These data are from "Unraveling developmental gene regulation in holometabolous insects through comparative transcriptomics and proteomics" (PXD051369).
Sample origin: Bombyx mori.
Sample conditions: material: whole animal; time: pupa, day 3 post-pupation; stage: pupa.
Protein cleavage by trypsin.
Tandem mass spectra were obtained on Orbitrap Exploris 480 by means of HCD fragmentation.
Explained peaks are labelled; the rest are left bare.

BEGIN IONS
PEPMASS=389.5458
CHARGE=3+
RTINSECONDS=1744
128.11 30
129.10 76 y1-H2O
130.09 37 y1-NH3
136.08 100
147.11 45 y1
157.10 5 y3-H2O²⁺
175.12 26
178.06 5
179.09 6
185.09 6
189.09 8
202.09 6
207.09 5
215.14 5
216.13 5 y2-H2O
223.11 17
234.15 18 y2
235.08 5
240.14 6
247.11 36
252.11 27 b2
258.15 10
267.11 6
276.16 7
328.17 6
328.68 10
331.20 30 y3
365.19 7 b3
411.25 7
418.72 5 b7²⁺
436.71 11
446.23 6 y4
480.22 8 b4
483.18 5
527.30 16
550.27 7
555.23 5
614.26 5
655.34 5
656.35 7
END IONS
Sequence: [+57.0215]-GHLDKLDPSK (0.45) / GH[+57.0215]LDKLDPSK (0.30)